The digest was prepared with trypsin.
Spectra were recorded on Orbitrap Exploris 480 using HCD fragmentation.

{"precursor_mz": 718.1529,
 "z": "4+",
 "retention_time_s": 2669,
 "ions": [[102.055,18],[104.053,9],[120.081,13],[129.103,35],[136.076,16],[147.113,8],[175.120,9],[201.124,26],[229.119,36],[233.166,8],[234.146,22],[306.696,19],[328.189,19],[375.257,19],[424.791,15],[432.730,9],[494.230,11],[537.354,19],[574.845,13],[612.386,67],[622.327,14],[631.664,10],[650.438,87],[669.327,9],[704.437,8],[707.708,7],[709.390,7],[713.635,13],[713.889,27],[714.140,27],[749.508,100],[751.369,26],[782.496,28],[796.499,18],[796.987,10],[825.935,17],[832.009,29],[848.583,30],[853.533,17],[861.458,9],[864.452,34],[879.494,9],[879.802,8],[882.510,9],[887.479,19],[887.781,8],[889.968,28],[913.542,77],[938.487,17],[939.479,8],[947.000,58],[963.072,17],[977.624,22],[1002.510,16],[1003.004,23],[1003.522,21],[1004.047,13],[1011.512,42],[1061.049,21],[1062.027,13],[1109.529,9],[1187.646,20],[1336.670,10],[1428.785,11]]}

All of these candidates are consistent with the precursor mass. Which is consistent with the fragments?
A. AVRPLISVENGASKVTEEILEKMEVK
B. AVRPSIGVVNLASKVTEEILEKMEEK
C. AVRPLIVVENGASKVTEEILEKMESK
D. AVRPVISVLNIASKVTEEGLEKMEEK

Selected: C, AVRPLIVVENGASKVTEEILEKMESK.

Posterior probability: 99%
Fragment matches:
y1: 147.113
y2: 234.146
y4: 494.230
y5: 622.327
y6: 751.369
y7: 864.452
y7++: 432.730
y11: 1336.670
y14++: 825.935
y15++: 861.458
y16++: 889.968
y17+++: 631.664
y18++: 1011.512
y19++: 1061.049
b5: 537.354
b6: 650.438
b7: 749.508
b7++: 375.257
b8: 848.583
b8++: 424.791
b9: 977.624
b11++: 574.845
b17++: 882.510
b24+++: 879.494
y1-H2O: 129.103
y18-H2O++: 1002.510
y18-NH3++: 1003.004
parent-NH3++++: 713.889
int. VT: 201.124
int. VE: 229.119
int. VVE: 328.189
immonium E: 102.055
immonium M: 104.053
parent-NH3++++ iso1: 714.140